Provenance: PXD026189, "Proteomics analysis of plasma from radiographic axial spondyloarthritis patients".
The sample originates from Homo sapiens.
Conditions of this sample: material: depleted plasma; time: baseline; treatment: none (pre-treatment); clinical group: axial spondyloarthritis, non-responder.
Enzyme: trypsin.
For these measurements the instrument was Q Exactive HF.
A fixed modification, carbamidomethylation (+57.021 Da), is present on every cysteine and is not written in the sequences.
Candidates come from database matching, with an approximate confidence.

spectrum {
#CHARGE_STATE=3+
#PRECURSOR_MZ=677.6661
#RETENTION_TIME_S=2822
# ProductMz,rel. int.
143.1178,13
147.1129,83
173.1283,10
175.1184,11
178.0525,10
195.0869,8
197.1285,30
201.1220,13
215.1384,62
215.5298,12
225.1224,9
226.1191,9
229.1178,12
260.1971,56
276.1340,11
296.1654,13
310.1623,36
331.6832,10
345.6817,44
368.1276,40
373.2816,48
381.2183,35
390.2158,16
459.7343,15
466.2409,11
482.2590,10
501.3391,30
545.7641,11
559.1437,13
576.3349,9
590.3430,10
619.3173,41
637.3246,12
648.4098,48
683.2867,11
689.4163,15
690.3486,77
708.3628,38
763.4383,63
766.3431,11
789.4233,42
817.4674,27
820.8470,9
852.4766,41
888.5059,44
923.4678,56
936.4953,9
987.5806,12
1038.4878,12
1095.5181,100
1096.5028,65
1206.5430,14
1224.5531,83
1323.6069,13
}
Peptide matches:
1. Q(deam)LKEHAVEGDCDFQLLK [0.90]
Modifications: deamidation on Q1 | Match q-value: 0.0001 | Protein match: Alpha-2-HS-glycoprotein (AHSG, P02765) | Protein positions: 104-120 | Residues the ladder does not order: Q1-H5
Peak assignments: 1095.5181 is y9, 1224.5531 is y10, 147.1129 is y1, 690.3486 is b6-H2O, 763.4383 is y6, 215.1384 is a2, 260.1971 is y2, 923.4678 is y7, 373.2816 is y3, 648.4098 is y5, 345.6817 is b6-H2O++, 789.4233 is b7-H2O, 619.3173 is b5-H2O, 708.3628 is b6, 310.1623 is b5-H2O++, 501.3391 is y4, 459.7343 is b8-H2O++, 1206.5430 is y10-H2O, 1323.6069 is y11, 201.1220 is VE-CO internal, 637.3246 is b5, 229.1178 is VE internal, 1038.4878 is y8, 545.7641 is b10-H2O++, 466.2409 is KEHA internal, 683.2867 is b12-H2O++, 276.1340 is FQ internal, 482.2590 is b4-H2O, 820.8470 is b14-H2O++, 225.1224 is b2-H2O, 936.4953 is b8